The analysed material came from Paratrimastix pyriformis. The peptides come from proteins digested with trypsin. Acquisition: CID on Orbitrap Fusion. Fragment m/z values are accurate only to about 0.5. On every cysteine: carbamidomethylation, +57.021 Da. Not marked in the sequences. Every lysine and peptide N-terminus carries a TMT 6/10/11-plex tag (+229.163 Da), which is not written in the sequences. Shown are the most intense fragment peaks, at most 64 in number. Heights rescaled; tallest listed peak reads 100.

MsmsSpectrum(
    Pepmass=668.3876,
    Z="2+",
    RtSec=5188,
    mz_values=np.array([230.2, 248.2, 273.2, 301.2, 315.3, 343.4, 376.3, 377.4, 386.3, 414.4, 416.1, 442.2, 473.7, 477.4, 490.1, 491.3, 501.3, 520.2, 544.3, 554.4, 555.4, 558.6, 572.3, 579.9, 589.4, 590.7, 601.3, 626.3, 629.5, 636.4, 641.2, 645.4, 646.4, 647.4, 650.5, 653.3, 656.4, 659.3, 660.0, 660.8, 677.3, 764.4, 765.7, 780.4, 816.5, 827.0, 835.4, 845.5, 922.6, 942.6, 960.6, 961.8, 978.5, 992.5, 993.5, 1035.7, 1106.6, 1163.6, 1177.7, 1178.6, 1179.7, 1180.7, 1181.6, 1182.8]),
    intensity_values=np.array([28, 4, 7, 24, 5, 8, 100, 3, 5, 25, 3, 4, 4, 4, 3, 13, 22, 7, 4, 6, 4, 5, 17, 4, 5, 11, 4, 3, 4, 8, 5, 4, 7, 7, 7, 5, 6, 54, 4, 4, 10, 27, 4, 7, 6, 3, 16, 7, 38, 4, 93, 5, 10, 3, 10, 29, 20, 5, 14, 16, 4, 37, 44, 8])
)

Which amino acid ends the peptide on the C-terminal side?
Lysine [K].

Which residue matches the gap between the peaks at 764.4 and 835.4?
For a gap of 71.0, the match is alanine (A), with residue mass 71.0.

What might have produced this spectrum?
ALSASWDK
Assignment confidence: 0.99

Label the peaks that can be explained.
273.2,a1
301.2,b1
376.3,y1
377.4,y1 isotope
386.3,a2
414.4,b2
491.3,y2
501.3,b3
554.4,b4-H2O
572.3,b4
677.3,y3
764.4,y4
835.4,y5
845.5,b6
922.6,y6
942.6,b7-H2O
960.6,b7
1035.7,y7

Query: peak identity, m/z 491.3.
Ion: y2. m/z: 491.3. Corresponds to the last 2 residues (DK), charge 1+.

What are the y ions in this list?
y1, y2, y3, y4, y5, y6 and y7.

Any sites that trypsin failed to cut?
None were missed.

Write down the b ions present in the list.
b1, b2, b3, b4, b6 and b7.